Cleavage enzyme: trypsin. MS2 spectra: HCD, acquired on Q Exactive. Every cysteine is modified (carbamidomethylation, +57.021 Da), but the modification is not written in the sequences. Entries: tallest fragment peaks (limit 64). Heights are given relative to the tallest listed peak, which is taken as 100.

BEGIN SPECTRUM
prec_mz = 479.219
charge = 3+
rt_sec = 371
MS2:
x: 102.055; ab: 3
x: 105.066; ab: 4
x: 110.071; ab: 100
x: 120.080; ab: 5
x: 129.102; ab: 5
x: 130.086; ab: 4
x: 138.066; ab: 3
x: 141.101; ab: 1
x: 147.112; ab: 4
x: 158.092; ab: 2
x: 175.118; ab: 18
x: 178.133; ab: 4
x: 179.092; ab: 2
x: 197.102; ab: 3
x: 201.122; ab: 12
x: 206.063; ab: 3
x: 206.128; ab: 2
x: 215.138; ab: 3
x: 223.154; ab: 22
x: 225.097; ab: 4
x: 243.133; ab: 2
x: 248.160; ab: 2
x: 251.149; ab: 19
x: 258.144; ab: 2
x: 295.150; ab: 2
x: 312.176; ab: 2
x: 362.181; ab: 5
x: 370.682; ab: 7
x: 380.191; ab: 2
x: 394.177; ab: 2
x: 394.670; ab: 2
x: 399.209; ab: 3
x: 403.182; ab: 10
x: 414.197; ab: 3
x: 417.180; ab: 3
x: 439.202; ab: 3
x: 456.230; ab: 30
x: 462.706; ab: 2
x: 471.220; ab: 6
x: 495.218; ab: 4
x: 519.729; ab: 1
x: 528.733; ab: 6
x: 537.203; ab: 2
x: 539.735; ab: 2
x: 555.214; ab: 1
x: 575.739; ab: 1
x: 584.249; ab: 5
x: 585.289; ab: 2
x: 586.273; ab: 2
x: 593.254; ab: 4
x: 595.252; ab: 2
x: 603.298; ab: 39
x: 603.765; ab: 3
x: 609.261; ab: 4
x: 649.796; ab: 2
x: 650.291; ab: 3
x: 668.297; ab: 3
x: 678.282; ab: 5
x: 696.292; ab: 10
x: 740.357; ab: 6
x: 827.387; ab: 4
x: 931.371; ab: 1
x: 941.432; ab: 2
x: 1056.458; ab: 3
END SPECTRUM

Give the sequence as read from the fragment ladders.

The 3+ precursor ion, m/z 479.219, has neutral mass 1434.635 Da.

y ladder (C-terminus first), start = water + proton (19.018):
y1 175.118: +156.100 = R
y2 312.176: +137.058 = H
y3 399.209: +87.033 = S
y4 456.230: +57.021 = G
y5 603.298: +147.068 = F
y6 740.357: +137.059 = H
y7 827.387: +87.030 = S
y8 941.432: +114.045 = N
y9 1056.458: +115.026 = a mass that would fit D
The gap from the last y ion to the whole peptide (MH+) is 379.18, which corresponds to an open gap

b ions, from the N-terminus, starting at a proton (1.007):
b2 251.149: +250.142 = tentatively H + L/I, order unknown
b3 380.191: +129.042 = E
b4 495.218: +115.027 = a mass that would fit D
b5 609.261: +114.043 = N
b6 696.292: +87.031 = S

Result: [250.142 Da]E[115.027 Da]NSHFGSHR, incomplete where a mass is shown.

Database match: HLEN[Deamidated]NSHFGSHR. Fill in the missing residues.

250.142 Da is HL, whose residues add up to 250.143.
115.027 Da is N[Deamidated], whose residues add up to 115.027.
Calculated mass 1434.639 Da; observed 1434.635 Da.

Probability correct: 99%
Assignments:
imm(H): 110.071
y5: 603.298
y4: 456.230
a2: 223.154
b2: 251.149
y1: 175.118
b6: 696.292
y6^2+: 370.682
y9^2+: 528.733
y8^2+: 471.220
y6: 740.357
imm(F): 120.080
y10-H2O^2+: 584.249
b3-H2O: 362.181
b6-H2O: 678.282
b5: 609.261
b4: 495.218
y10^2+: 593.254
int. SH: 225.097
y7: 827.387
b7^2+: 417.180
y9: 1056.458
int. LE-CO: 215.138
int. SH-CO: 197.102
y3: 399.209
a6: 668.297
y7^2+: 414.197
imm(E): 102.055
y4-NH3: 439.202
y2: 312.176
y5-NH3: 586.273
y11^2+: 649.796
y1-NH3: 158.092
b3: 380.191
y8-NH3^2+: 462.706
int. LE: 243.133
y8: 941.432
y2-NH3: 295.150
y5-H2O: 585.289
y9-H2O^2+: 519.729